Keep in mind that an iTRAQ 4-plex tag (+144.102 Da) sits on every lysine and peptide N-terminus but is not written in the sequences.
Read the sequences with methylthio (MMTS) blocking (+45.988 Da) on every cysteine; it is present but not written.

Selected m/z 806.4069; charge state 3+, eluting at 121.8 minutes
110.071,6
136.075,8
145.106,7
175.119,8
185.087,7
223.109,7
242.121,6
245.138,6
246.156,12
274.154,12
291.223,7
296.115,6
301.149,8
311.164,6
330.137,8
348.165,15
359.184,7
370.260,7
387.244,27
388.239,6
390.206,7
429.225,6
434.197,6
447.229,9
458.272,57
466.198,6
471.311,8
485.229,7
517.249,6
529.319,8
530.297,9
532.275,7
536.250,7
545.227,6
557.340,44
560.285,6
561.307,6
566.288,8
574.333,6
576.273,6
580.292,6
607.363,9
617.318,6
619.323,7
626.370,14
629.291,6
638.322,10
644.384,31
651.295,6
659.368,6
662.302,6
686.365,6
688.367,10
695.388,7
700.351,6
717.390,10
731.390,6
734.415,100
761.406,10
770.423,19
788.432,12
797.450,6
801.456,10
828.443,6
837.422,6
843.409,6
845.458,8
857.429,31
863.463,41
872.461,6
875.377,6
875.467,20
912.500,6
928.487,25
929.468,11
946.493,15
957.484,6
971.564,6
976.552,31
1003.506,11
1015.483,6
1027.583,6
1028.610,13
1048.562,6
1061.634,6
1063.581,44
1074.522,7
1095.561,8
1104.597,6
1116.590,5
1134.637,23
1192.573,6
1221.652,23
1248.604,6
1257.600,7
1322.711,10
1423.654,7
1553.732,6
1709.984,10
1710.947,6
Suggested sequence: EIAVSSGSACTSASLEPSYVLR
Reliability: very high
Modifications: only the fixed ones | Bonds covered: 16 of 21
Fragment assignments: 734.415 is y6, 458.272 is b3, 557.340 is b4, 1063.581 is y9, 863.463 is y7, 644.384 is b5, 976.552 is y8, 387.244 is b2, 928.487 is b9-H2O, 1221.652 is y11, 1134.637 is y10, 875.467 is b8, 770.423 is b7-H2O, 946.493 is b9, 626.370 is b5-H2O, 274.154 is b1, 246.156 is a1, 788.432 is b7, 1322.711 is y12, 717.390 is y6-NH3, 447.229 is internal-PSYV, 136.075 is immonium Y, 845.458 is y7-H2O, 175.119 is y1, 1423.654 is b14-H2O, 1116.590 is y10-H2O

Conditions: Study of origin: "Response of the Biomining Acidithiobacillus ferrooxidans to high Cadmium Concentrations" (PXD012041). This sample is of Acidithiobacillus ferrooxidans ATCC 53993 origin. Cells washed, sonicated; proteins precipitated, reduced (TCEP), alkylated (MMTS), trypsin-digested, iTRAQ 4-plex labelled (114 control, 115 adapted 100 mM CdSO4, 116 75 mM CdSO4 shock), pooled; nanoLC C18 250 min gradient, TripleTOF 5600 IDA. Experimental condition: strain: ATCC 53993; material: cells; itraq mix: control (114), adapted to 100 mM CdSO4 (115), 60 min shock in 75 mM CdSO4 (116). The proteins had been digested by trypsin. MS/MS acquired on TripleTOF 5600.